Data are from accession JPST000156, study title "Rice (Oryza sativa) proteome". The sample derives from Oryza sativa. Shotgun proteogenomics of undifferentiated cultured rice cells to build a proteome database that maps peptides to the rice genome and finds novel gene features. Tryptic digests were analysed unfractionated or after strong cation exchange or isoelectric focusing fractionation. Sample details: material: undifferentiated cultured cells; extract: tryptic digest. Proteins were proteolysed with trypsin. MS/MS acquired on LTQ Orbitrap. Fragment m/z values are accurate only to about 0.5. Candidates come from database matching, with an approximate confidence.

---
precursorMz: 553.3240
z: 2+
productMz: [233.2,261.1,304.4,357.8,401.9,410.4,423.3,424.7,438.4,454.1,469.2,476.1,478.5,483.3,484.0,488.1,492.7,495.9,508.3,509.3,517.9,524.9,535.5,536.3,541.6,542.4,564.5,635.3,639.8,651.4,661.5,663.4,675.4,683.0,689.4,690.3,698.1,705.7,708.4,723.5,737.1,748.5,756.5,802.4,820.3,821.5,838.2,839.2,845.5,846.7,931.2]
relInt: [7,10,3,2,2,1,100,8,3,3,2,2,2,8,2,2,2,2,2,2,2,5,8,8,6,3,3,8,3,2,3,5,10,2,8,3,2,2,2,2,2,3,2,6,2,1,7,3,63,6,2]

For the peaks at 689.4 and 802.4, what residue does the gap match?
Gap 113.0: leucine or isoleucine (L/I), residue mass 113.1.

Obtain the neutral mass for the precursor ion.
1104.633 Da, where the mass equals 2 times (m/z − 1.00728).

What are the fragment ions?
233.2 a2+, 261.1 b2+, 304.4 y2+, 423.3 y7++, 564.5 y4+, 635.3 y5+, 661.5 a6+, 689.4 b6+, 690.3 b6+ isotope, 748.5 y6+, 802.4 b7+, 845.5 y7+, 846.7 y7+ isotope

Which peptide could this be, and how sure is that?
LFPLAFLER
How sure: 99%

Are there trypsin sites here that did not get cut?
No site was missed.